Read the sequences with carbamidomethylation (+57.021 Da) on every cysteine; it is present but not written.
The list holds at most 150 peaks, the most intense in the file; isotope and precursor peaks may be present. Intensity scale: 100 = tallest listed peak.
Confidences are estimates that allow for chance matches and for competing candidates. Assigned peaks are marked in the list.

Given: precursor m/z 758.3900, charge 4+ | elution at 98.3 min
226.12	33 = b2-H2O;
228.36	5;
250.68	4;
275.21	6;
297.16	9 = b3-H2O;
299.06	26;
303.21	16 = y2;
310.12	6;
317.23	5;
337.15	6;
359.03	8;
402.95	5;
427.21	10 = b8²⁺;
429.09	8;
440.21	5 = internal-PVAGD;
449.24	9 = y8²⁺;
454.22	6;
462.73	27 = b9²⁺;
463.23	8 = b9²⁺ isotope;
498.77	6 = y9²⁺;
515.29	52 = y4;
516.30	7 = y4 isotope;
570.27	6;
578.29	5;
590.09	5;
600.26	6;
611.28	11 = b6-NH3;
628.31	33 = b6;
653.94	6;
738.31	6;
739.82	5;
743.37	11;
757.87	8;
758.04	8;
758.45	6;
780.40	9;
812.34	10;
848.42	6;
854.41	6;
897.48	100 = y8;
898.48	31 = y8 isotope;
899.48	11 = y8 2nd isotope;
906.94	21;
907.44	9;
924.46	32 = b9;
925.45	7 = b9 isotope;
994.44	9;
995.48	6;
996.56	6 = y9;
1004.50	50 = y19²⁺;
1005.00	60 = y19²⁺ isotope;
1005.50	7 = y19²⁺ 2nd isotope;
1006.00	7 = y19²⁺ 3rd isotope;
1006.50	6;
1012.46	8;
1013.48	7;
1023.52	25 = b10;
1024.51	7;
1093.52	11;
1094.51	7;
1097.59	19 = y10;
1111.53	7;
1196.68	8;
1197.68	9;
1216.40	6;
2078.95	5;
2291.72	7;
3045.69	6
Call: KDAQGQPQAVPVAGDENEVTVPGLDPDRK [0.90]
Elemental formula: C128H208N38O47
Calculated monoisotopic mass: 3029.5054 Da
Precursor mass error: +8.4 ppm
Matched intensity: 64%
Protein: Tenascin-X (TNXB, P22105)
Measured neutral mass: 3029.531 Da
Order not shown by the fragments: K1-Q6, P7-Q8, P11-V19, P22-D25, P26-D27, R28-K29

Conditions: Taxon: Homo sapiens. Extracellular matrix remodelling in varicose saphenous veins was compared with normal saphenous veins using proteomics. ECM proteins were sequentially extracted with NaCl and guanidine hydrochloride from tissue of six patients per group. Sequential extraction of vein tissue: 0.5 M NaCl, 0.08% SDS, 4 M guanidine hydrochloride; in-solution tryptic digest; nanoLC-MS/MS on Q Exactive Plus, data-dependent acquisition. Sample details: material: saphenous vein tissue; clinical group: varicose vein; extract: 4 M guanidine hydrochloride extract. Precursor fragmentation: HCD.